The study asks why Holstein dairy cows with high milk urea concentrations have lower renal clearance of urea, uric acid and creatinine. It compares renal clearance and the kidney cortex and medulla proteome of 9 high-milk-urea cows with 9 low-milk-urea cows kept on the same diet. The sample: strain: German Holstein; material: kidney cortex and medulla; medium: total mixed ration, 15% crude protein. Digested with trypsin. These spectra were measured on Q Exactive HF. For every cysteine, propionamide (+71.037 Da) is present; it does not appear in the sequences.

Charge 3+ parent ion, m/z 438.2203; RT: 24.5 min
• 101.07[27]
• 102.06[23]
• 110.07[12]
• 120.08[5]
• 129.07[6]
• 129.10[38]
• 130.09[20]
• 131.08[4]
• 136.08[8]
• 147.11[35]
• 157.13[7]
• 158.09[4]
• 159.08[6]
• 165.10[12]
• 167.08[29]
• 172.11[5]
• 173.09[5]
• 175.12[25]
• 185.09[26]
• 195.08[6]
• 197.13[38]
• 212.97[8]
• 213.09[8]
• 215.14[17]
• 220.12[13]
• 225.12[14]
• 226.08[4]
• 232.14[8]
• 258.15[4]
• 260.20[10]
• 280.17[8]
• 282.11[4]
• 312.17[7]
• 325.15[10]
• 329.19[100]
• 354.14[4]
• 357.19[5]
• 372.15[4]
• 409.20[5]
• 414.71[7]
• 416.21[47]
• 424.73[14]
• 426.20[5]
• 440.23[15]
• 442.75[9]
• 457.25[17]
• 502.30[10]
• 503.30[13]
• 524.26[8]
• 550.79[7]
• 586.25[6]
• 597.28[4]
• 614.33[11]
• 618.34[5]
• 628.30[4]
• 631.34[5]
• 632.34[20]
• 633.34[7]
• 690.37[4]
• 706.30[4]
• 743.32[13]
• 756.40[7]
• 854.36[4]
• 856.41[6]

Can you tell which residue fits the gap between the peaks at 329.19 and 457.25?
Peak-to-peak difference 128.06; matches glutamine (Q), residue mass 128.06.

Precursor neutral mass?
Taking the proton mass 1.00728 off the m/z and then multiplying by 3 gives 1311.639 Da.

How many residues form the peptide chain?
Length: 12 residues.

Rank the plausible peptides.
DPSEKDALQPGR
Conf.: 99%

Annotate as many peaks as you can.
immonium Q (101.07), immonium E (102.06), y1-NH3 (158.09), y3(2+) (165.10), y1 (175.12), a2 (185.09), b2-H2O (195.08), b2 (213.09), y2 (232.14), b3-H2O (282.11), y3-NH3 (312.17), y3 (329.19), y4-NH3 (440.23), y8(2+) (442.75), y4 (457.25), y10(2+) (550.79), int(PSEKDA) (628.30), b7 (743.32), y7 (756.40), b8 (856.41)

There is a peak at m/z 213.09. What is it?
m/z 213.09 is due to b2, that is, the first 2 residues (DP), charge 1+.

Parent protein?
Fructose-1,6-bisphosphatase 1 (FBP1, Q3SZB7), residues 147 to 158; it is shared, with other genes numbering 1.